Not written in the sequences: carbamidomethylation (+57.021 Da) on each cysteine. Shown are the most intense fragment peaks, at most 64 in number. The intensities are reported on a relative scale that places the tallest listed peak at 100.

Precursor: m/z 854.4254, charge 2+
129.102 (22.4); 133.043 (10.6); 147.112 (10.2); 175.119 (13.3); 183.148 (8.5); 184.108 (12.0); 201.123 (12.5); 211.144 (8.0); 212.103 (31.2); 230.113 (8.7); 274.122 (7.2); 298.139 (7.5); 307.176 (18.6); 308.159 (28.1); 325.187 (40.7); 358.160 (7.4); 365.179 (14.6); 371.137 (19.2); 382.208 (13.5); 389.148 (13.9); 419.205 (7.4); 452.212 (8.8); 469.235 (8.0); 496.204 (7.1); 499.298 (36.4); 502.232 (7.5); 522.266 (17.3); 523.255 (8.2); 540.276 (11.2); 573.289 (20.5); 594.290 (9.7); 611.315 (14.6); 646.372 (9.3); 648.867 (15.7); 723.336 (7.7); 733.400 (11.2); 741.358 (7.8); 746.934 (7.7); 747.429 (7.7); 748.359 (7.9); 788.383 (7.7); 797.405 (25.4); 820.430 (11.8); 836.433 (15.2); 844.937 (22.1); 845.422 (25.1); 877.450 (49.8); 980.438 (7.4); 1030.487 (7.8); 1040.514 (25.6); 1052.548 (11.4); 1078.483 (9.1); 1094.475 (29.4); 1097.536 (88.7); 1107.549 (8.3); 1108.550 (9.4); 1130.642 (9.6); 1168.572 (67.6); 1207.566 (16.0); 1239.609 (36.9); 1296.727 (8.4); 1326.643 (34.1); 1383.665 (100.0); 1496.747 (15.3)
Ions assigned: 175.119 y1 +R, 499.298 y4 +PLN, 646.372 y5 +F, 733.400 y6 +S, 820.430 y7 +S, 877.450 y8 +G, 1040.514 y9 +Y, 1097.536 y10 +G, 1168.572 y11 +A, 1239.609 y12 +A, 1326.643 y13 +S, 1383.665 y14 +G, 1496.747 y15 +L, 797.405 y16++ +P, 212.103 b2 +NP, 325.187 b3 +L, 382.208 b4 +G, 469.235 b5 +S, 540.276 b6 +A, 611.315 b7 +A, 307.176 b3-H2O, 308.159 b3-NH3, 365.179 b4-NH3, 452.212 b5-NH3, 522.266 b6-H2O, 523.255 b6-NH3, 594.290 b7-NH3, 184.108 a2, 845.422 precursor-H2O++, 183.148 internal PL-CO, 211.144 internal PL, 230.113 internal SAA
First choice: NPLGSAAGYGSSFPLNR
Reliability: 0.99
Modified residues: none
Elemental formula: C75H114N22O24
Explained intensity: 69%
Bonds covered: 14 of 16
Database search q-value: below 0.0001
Residues whose order the peaks leave open: P14-N16
Probable second peptide in the scan: EVCLLNQENIM[Oxidation]DSK, charge 2, m/z 854.90; its peaks: 147.112 y1, 389.148 b3, 496.204 y4, 502.232 b4, 723.336 y6, 980.438 y8, 1094.475 y9, 1207.566 y10

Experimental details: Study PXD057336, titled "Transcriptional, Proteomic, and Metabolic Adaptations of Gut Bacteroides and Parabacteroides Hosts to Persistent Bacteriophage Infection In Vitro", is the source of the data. For digestion, trypsin was used. Setup: Orbitrap Exploris 480, HCD.